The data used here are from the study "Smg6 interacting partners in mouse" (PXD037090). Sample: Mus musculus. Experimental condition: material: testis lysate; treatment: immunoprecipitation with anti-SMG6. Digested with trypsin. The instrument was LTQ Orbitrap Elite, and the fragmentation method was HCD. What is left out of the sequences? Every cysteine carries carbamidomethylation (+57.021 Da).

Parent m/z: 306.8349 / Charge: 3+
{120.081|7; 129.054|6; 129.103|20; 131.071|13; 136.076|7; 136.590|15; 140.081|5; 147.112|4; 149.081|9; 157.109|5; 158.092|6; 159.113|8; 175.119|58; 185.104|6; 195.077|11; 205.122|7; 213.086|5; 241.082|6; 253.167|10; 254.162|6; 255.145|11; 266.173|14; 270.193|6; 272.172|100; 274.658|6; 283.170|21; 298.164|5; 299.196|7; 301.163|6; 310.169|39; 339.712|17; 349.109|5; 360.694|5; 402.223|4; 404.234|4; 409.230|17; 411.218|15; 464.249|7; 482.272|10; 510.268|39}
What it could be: {"[Gln->pyro-Glu]-QELRHPR": "99%"}
Formula: C39H63N15O11
Calculated monoisotopic mass: 917.4831 Da
Mass error: -0.3 ppm
Explained intensity: 63%
Bond coverage: 6 of 6
Species: Mus musculus
Observed mass: 917.483 Da
Order not shown by the fragments: none
Peak annotations: 136.590 y(2)(2+); 157.109 y(1)-18; 158.092 y(1)-17; 175.119 y(1); 205.122 y(3)(2+); 213.086 a(2); 241.082 b(2); 254.162 y(2)-18; 255.145 y(2)-17; 270.193 internal-LR; 272.172 y(2); 274.658 y(4)-17(2+); 283.170 y(4)(2+); 301.163 parent-17(3+); 339.712 y(5)(2+); 404.234 y(6)(2+); 409.230 y(3); 482.272 a(4); 510.268 b(4)